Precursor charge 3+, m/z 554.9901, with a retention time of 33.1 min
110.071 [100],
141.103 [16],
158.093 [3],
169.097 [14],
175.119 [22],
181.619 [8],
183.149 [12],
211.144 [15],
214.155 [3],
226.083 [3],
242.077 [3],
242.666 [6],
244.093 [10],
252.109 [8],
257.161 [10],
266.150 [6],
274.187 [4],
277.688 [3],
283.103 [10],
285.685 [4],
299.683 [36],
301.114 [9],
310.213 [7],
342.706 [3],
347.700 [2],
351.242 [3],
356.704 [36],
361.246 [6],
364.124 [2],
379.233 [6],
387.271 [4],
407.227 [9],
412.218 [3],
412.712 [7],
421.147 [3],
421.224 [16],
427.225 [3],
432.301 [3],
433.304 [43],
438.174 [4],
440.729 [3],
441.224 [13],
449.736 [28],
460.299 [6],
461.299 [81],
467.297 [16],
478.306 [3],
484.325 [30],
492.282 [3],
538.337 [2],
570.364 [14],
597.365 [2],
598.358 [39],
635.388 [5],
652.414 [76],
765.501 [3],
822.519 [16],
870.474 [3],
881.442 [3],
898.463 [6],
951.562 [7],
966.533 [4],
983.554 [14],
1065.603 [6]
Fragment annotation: -
Suggested sequence: no peptide assigned

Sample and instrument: Sample species: Capra hircus. Experimental condition: strain: Anhui white goat; material: ovary; itraq mix: prepubertal and pubertal ovaries. Digestion protease: trypsin. What were the spectra measured on? Q Exactive HF.